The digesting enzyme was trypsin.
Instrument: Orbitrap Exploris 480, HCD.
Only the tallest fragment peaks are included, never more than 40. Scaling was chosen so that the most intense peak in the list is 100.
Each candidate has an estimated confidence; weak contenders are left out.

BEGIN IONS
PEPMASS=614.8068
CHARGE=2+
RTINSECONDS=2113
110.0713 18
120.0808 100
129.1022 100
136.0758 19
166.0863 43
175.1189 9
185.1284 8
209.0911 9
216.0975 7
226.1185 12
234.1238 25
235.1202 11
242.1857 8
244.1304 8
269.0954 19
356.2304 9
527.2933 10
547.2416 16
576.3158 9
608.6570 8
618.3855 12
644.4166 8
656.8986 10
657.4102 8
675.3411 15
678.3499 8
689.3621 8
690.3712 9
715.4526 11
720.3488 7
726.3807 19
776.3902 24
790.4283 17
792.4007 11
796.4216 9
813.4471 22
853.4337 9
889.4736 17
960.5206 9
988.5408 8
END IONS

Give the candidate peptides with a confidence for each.
LKNIETNFCF (confidence 0.99)

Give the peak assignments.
[(166.0863, "y1"), (269.0954, "y2"), (242.1857, "b2"), (356.2304, "b3"), (813.4471, "b7"), (960.5206, "b8"), (796.4216, "b7-17"), (120.0808, "immonium F")]
Looks chimeric with: NFKAEVYVLTKEEGGR [z=3] - y1 175.1189, y6 675.3411, b6 689.3621, y7 776.3902, y8 889.4736, y9 988.5408